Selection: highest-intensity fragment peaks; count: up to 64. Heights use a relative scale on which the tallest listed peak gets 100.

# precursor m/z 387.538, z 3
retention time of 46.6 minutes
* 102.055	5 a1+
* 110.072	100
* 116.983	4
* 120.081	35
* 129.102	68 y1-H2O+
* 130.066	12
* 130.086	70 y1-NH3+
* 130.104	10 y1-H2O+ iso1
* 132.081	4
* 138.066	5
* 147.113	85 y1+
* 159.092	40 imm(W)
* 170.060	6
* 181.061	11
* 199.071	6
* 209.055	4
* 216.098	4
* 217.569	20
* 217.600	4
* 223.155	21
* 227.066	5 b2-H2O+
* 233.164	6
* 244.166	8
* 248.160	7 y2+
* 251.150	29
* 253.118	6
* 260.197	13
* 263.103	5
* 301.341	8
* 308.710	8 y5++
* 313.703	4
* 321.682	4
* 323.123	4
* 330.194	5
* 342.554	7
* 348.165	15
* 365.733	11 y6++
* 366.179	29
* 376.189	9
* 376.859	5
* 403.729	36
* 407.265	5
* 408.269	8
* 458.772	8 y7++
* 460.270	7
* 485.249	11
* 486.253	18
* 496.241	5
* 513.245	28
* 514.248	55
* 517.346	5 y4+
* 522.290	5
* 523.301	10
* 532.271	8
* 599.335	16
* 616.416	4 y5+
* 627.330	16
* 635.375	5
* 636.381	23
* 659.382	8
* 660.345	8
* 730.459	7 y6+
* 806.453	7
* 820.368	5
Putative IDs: {"EDWNVRITK": 0.99}
Modified residues: none
Calculated monoisotopic mass: 1159.5986 Da
Share of listed intensity explained: 33%
Bonds covered: 6 of 8
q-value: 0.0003
Species: Mus musculus
Observed mass: 1159.592 Da
Order not fixed by the main ion series: E1-D2, R6-I7

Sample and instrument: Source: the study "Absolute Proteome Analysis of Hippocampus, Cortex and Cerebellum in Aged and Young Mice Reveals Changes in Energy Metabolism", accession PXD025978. Sample from Mus musculus. The sample: strain: C57BL/10J; extract: SDS lysate, MED FASP LysC and trypsin digest. Digest: trypsin. MS2 spectra: HCD, acquired on Q Exactive HF.